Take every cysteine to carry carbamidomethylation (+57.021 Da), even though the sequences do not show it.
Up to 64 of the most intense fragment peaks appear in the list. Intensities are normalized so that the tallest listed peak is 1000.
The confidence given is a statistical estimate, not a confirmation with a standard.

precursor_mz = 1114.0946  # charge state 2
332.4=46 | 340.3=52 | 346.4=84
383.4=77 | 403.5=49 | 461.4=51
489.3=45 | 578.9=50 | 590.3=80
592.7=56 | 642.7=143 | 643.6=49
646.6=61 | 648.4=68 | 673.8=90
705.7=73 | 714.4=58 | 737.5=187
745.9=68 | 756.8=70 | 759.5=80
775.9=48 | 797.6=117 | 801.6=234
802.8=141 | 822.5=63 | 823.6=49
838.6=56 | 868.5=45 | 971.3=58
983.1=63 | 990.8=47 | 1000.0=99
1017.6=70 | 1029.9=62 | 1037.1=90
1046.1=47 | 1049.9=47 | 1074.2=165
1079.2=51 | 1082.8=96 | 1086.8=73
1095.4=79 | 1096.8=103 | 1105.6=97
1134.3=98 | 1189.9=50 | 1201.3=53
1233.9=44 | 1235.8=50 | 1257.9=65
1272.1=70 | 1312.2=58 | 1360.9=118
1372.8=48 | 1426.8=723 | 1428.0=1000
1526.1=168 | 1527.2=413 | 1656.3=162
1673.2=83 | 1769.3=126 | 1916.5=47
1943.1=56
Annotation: 642.7: y5, 868.5: y7, 1426.8: y12, 1526.1: y13, 801.6: b8, 1673.2: b16, 737.5: y6-H2O, 643.6: y5 13C
Possible peptides:
- LGAAM[Oxidation]LEVPYANLLLSFNFK [fairly high]
Calculated monoisotopic mass: 2226.1759 Da; Precursor mass error: -0.5 ppm; Cleavages seen: 5 of 19; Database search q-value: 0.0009; Observed mass: 2226.175 Da; Residues the ladder does not order: L1-E7, P9-L13, F17-K20

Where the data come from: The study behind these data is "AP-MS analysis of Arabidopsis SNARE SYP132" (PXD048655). The sample was prepared from Arabidopsis thaliana. The sample: material: plasma membrane fraction, GFP-trap co-immunoprecipitate. Proteins were cut into peptides with trypsin. Mass spectrometer LTQ Orbitrap Elite, fragmentation CID. Fragments were measured at unit resolution, so match them within 0.5 m/z.